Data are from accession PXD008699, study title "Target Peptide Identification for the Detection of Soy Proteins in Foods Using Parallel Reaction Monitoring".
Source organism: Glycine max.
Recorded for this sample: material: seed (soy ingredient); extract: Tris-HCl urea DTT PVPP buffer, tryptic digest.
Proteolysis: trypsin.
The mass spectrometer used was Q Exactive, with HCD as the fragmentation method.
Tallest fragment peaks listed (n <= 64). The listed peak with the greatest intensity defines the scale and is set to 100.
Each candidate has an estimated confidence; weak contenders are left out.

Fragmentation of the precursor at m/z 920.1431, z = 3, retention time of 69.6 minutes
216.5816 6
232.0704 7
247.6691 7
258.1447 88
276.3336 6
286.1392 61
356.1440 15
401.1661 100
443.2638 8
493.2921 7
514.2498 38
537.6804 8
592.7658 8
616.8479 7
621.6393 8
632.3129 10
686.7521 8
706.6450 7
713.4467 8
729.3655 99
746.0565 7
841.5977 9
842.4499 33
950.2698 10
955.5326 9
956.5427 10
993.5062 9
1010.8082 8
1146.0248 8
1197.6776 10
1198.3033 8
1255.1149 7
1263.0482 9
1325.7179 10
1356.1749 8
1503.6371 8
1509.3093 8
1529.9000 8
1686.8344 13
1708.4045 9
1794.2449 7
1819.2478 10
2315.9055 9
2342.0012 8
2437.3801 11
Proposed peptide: [Carbamidomethyl]-DLDIFLSIVDMNEGALLLPHFNSK, probability 40%
Measured neutral mass: 2757.407 Da
Ion assignments:
401.1661	b(3)
729.3655	y(6)
258.1447	a(2)
286.1392	b(2)
514.2498	b(4)
842.4499	y(7)
1325.7179	y(12)
956.5427	y(8) iso1
632.3129	y(5)
955.5326	y(8)